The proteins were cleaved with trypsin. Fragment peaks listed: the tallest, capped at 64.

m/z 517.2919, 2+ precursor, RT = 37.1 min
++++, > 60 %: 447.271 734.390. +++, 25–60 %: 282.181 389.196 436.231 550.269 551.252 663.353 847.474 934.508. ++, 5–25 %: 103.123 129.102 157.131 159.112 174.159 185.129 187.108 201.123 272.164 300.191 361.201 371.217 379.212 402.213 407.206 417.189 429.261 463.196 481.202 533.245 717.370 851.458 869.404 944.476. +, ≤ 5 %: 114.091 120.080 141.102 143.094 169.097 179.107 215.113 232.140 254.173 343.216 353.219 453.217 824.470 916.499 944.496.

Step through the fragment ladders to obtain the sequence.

Converting the precursor at m/z 517.2919 (2+) to neutral mass gives 1032.569 Da.

y fragments, read from the C-terminus, starting with one water and one proton (19.018):
y2 232.140: +213.122 = tentatively G + R, or N + V, order unknown
y3 379.212: +147.072 = F
y4 436.231: +57.019 = G
y5 550.269: +114.038 = N
y6 663.353: +113.084 = L/I
y7 734.390: +71.037 = A
y8 847.474: +113.084 = L/I
y9 934.508: +87.034 = S
The gap from the last y ion to the whole peptide (MH+) is 99.07, which corresponds to V

Stepping through the b ions from the N-terminus, beginning from a proton (1.007):
b2 187.108: +186.101 = tentatively S + V, order unknown
b3 300.191: +113.083 = L/I

Putting the steps together: VSLALNGF{213.122}. This is not a full sequence. Leu and Ile weigh the same, so both are written L.

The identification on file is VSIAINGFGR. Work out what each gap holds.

213.122: GR, 213.123 by calculation
Calculated mass 1032.572 Da; observed 1032.569 Da.

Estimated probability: 99%
Identified fragments: 120.080 immonium F; 159.112 a2; 169.097 b2-H2O; 185.129 internal IA; 187.108 b2; 201.123 internal SI; 215.113 y2-NH3; 232.140 y2; 282.181 b3-H2O; 300.191 b3; 353.219 b4-H2O; 379.212 y3; 436.231 y4; 533.245 y5-NH3; 550.269 y5; 663.353 y6; 717.370 y7-NH3; 734.390 y7; 847.474 y8; 916.499 y9-H2O; 934.508 y9